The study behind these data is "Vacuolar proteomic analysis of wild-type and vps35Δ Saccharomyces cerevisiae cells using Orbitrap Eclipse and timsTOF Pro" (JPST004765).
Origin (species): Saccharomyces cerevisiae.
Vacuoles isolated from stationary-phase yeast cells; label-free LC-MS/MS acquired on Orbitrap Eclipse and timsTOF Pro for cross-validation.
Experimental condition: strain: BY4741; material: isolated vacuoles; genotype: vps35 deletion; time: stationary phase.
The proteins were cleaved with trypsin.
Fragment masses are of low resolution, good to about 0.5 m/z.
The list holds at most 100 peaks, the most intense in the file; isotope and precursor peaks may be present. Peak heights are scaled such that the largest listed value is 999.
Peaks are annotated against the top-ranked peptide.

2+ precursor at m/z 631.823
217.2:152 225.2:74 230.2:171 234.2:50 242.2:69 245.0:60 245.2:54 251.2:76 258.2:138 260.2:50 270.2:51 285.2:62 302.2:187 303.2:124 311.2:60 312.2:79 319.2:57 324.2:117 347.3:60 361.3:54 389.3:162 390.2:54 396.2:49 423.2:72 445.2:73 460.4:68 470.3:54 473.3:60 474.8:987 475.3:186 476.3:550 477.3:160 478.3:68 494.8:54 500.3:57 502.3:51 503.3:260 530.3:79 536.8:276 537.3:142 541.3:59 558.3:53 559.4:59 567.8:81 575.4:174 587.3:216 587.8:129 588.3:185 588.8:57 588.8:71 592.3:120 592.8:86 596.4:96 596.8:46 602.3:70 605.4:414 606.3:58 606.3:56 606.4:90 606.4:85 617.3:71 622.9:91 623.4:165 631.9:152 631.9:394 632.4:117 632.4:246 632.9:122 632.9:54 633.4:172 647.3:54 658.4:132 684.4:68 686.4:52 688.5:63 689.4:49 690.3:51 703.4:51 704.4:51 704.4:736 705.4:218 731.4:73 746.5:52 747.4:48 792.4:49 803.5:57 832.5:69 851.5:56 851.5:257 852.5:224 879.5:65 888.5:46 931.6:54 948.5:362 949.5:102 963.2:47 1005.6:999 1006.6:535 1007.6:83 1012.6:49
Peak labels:
260.2: y2+
389.3: y3+
476.3: y4+
605.4: y5+
704.4: y6+
851.5: y7+
948.5: y8+
474.8: y8++
1005.6: y9+
503.3: y9++
596.4: y10++
258.2: b2+
559.4: b5+
658.4: b6+
242.2: y2-H2O+
686.4: y6-H2O+
931.6: y8-NH3+
541.3: b5-H2O+
230.2: a2+
587.3: y5-H2O+ or y10-H2O++
622.9: parent-H2O++
390.2: y3+ isotope
477.3: y4+ isotope
606.3: y5+ isotope
705.4: y6+ isotope
949.5: y8+ isotope
1006.6: y9+ isotope
Top candidate: AWGPFVESELK (confidence 99%)
Bonds covered: 9 of 10 | Organism: Saccharomyces cerevisiae | Measured neutral mass: 1261.631 Da